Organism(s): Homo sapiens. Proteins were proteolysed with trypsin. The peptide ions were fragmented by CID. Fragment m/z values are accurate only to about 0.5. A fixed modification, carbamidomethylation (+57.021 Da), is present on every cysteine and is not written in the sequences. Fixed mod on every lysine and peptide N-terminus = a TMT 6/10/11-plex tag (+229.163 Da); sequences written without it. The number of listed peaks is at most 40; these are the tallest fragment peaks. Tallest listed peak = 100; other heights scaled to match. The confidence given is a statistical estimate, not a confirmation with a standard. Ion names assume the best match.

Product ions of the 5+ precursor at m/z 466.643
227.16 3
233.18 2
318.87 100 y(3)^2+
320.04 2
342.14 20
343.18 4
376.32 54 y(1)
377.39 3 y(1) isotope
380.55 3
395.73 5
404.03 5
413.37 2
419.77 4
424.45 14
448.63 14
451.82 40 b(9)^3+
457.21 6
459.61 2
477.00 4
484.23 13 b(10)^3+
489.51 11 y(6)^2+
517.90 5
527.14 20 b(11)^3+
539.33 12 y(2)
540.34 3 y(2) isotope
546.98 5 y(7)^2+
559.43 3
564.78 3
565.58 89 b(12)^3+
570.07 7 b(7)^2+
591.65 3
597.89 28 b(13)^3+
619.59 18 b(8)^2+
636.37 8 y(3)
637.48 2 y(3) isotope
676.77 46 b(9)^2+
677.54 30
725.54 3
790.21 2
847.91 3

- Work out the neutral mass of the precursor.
  Neutral mass: 2328.179 Da; formula: (m/z − 1.00728) × 5.

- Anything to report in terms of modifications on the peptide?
  No reportable modification.

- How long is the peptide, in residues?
  15 residues long.

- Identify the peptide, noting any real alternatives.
  #1 HMFHVAWVDPEDPYK, confident, 99%

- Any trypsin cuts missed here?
  There are none.

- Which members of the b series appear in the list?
  b7, b8, b9, b10, b11, b12 and b13.

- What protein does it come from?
  Acetyl-CoA carboxylase 1 (ACACA, Q13085), residues 1732 to 1746.